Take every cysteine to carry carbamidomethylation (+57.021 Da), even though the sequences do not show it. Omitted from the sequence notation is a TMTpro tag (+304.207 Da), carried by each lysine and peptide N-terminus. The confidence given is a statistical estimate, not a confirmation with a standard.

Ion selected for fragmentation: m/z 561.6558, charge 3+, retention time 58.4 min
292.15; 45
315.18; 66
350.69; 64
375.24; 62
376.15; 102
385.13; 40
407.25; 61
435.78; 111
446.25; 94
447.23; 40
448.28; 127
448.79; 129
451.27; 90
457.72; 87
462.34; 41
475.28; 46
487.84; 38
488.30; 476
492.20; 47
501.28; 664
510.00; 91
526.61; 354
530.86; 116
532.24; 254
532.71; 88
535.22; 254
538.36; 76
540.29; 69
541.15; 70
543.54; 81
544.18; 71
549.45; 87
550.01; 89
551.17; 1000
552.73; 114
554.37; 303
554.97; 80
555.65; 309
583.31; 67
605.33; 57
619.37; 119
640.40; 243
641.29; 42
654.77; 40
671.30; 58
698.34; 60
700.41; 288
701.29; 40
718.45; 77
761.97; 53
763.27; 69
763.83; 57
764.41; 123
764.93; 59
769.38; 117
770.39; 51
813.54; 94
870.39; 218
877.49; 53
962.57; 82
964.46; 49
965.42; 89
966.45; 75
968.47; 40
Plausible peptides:
#1 GIGPALTEGHASLR (prob. 99%)
Monoisotopic mass: 1681.9436 Da | Precursor mass error: +1.2 ppm | Bonds covered: 10 of 13 | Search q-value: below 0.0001 | Organism: Streptomyces formicae
Annotated peaks: [(551.17, "b9++"), (555.65, "p-H2O+++"), (700.41, "b5"), (532.24, "b3"), (640.40, "y6"), (870.39, "y8"), (448.79, "b7-H2O++"), (619.37, "b10++"), (769.38, "y7"), (435.78, "y8++"), (376.15, "y7-H2O++"), (813.54, "b6"), (446.25, "y4"), (457.72, "b7++"), (583.31, "y5"), (375.24, "y3"), (698.34, "b12++"), (770.39, "y7 isotope"), (492.20, "y9++"), (475.28, "b2"), (292.15, "y5++"), (641.29, "y6 isotope"), (701.29, "b5 isotope")]

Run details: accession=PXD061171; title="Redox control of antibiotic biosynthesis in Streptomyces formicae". The specimen is from Streptomyces formicae. Sample conditions: material: whole-cell biomass; medium: SFM agar; time: 5 days growth. Protease: trypsin. Spectra from Orbitrap Eclipse, fragmentation method CID. MS2 resolution: low (0.5 m/z tolerance).